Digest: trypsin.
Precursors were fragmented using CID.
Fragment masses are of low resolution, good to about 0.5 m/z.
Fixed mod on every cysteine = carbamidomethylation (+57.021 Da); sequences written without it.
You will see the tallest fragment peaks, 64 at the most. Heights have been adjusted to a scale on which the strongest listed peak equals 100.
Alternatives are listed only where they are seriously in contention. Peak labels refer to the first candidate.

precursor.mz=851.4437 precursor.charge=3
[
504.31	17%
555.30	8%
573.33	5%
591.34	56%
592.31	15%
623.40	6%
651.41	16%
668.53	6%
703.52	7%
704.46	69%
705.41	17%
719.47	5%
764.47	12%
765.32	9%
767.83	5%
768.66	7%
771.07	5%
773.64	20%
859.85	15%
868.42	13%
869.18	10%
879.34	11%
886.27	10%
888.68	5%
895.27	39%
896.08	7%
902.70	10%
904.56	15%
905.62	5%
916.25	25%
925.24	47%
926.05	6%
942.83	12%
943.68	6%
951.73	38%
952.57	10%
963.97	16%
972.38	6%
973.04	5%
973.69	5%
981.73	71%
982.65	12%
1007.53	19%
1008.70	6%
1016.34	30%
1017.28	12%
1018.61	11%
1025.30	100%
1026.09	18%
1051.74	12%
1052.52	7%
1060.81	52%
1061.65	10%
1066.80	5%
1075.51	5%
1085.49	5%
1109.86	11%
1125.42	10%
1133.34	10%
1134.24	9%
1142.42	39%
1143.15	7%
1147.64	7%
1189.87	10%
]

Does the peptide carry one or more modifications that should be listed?
No, none.

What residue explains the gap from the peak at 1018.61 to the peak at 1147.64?
Spacing 129.03 -> glutamate (E), residue mass 129.04.

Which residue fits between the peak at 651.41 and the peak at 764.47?
The spacing of 113.06 matches leucine or isoleucine (L/I), whose residue mass is 113.08.

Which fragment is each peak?
| m/z | ion |
|---|---|
| 591.34 | y_5 |
| 704.46 | y_6 +I |
| 904.56 | y_8 +SL |
| 1018.61 | y_9 +N |
| 1147.64 | y_10 +E |
| 773.64 | y_13^2+ +PWD |
| 895.27 | y_15^2+ +DK |
| 951.73 | y_16^2+ +I |
| 1060.81 | y_18^2+ +AF |
| 1142.42 | y_19^2+ +Y |
| 651.41 | b_6 |
| 764.47 | b_7 +I |
| 1007.53 | b_9 +DK |
| 703.52 | b_12^2+ +PWD |
| 767.83 | b_13^2+ +E |
| 868.42 | b_15^2+ +NS |
| 925.24 | b_16^2+ +L |
| 981.73 | b_17^2+ +I |
| 1075.51 | b_19^2+ +ST |
| 1125.42 | b_20^2+ +V |
| 1189.87 | b_21^2+ +E |
| 573.33 | y_5-H2O |
| 1051.74 | y_18-H2O^2+ |
| 504.31 | y_4 or b_5 |
| 1025.30 | b_18^2+ or y_17^2+ |
| 592.31 | y_5 M+1 |
| 705.41 | y_6 M+1 |
| 905.62 | y_8 M+1 |
| 1008.70 | b_9 M+1 |

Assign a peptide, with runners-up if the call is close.
LGVYAFIDKPWDENSLISTVER, probability 99%

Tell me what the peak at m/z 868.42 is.
The annotation at m/z 868.42 is b_15^2+, which stands for the first 15 residues (LGVYAFIDKPWDENS), charge 2+.

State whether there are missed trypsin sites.
No missed sites.

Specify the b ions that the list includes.
b6, b7, b9, b12, b13, b15, b16, b17, b19, b20 and b21.